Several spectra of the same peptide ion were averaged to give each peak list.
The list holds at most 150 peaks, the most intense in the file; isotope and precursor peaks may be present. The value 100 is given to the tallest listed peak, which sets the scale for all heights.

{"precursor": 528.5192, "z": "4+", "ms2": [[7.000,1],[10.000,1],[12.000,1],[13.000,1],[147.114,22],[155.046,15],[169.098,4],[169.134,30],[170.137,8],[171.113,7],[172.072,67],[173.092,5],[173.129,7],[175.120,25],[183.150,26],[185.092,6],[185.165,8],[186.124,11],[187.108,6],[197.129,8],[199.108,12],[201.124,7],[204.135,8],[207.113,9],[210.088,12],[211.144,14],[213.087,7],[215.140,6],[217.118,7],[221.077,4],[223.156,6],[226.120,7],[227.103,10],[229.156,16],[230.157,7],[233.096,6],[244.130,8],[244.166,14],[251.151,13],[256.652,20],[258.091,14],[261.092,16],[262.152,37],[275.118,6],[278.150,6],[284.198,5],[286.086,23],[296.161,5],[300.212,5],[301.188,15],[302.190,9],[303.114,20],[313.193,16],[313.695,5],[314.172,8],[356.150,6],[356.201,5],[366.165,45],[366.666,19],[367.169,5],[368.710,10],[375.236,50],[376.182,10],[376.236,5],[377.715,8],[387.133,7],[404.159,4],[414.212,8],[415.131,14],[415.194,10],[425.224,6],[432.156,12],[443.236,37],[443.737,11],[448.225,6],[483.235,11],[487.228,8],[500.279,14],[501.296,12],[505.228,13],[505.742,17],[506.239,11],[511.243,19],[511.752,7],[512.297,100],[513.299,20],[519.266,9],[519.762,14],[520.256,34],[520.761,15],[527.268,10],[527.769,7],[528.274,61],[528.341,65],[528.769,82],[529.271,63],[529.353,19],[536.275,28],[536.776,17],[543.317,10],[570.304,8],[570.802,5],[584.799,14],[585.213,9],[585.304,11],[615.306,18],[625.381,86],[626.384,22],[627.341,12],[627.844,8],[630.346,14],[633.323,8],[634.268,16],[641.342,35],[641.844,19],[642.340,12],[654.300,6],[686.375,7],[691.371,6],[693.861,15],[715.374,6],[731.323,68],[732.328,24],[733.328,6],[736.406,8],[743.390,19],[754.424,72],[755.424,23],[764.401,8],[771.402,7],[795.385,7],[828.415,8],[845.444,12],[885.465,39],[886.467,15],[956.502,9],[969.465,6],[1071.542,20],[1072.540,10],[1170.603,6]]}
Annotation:
| m/z | ion |
|---|---|
| 731.323 | y6 |
| 366.165 | y6++ |
| 641.342 | b12++ |
| 536.275 | b10++ |
| 732.328 | y6 isotope |
| 147.114 | y1 |
| 1071.542 | b10 |
| 743.390 | a7 |
| 641.844 | b12++ isotope |
| 366.666 | y6++ isotope |
| 615.306 | b5 |
| 536.776 | b10++ isotope |
| 634.268 | y5 |
| 584.799 | b11++ |
| 505.228 | y4 |
| 642.340 | b12++ 2nd isotope |
| 585.304 | b11++ isotope |
| 376.182 | y3 |
| 1072.540 | b10 isotope |
| 956.502 | b9 |
| 585.213 | internal PEEND |
| 487.228 | internal QMQV |
| 633.323 | y11-H2O++ |
| 828.415 | b8 |
| 244.130 | b4++ |
| 771.402 | b7 |
| 356.150 | internal PEE |
| 733.328 | y6 2nd isotope |
| 367.169 | y6++ 2nd isotope |
| 356.201 | b3 |
Likeliest peptide: ARQMQVGGKDPLVPEENDK (confidence 99%)
Modifications: none | Elemental formula: C88H147N27O31S | Calculated monoisotopic mass: 2110.0477 Da | Explained intensity: 22% | From protein: DNA-directed RNA polymerase subunit omega (rpoZ, P0A800) | Location: 27-45

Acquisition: The sample is from Escherichia coli. MS/MS fragmentation: HCD.